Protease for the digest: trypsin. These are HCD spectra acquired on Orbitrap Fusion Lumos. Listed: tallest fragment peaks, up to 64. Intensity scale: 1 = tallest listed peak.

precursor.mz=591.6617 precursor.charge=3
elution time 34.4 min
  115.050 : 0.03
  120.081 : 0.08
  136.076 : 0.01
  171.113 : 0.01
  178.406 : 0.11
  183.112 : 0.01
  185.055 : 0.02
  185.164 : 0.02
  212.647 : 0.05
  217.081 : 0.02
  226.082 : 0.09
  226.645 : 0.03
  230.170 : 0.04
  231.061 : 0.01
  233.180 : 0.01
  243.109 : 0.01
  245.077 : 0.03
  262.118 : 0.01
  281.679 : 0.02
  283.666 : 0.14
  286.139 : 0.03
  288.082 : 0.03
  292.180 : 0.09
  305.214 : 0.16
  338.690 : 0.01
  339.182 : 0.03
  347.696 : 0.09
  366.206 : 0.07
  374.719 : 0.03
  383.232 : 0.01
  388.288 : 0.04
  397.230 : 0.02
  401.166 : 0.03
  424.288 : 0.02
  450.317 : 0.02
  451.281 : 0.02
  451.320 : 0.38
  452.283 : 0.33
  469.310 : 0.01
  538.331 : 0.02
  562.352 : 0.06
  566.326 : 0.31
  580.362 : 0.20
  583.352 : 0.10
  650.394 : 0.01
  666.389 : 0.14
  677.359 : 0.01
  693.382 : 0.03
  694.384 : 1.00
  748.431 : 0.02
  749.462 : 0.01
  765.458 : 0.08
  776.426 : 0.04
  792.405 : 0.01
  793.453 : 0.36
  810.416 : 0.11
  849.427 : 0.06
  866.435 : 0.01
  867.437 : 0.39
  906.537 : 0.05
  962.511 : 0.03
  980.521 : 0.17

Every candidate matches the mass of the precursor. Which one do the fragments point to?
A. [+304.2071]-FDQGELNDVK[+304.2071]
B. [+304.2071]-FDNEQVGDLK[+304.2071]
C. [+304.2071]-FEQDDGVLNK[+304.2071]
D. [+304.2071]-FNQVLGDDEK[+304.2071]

D
The number of matched b and y ions is 2 for A, 2 for B, 2 for C and 10 for D.

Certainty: 99%
Fragment assignments:
- 694.38: b3
- 867.44: y5
- 451.32: y1
- 793.45: b4
- 452.28: b1
- 566.33: b2
- 580.36: y2
- 980.52: y6
- 305.21: whole tag
- 666.39: a3
- 810.42: y4
- 765.46: a4
- 120.08: F immonium
- 562.35: y2-H2O
- 849.43: y5-H2O
- 906.54: b5
- 776.43: b4-NH3
- 286.14: int LGD
- 288.08: int GDD
- 245.08: int DE
- 401.17: int LGDD
- 962.51: y6-H2O
- 281.68: y2-H2O++
- 217.08: int DE-CO
- 424.29: a1
- 538.33: a2
- 677.36: b3-NH3
- 792.41: y4-H2O
- 243.11: int NQ
- 231.06: int DD
- 171.11: int LG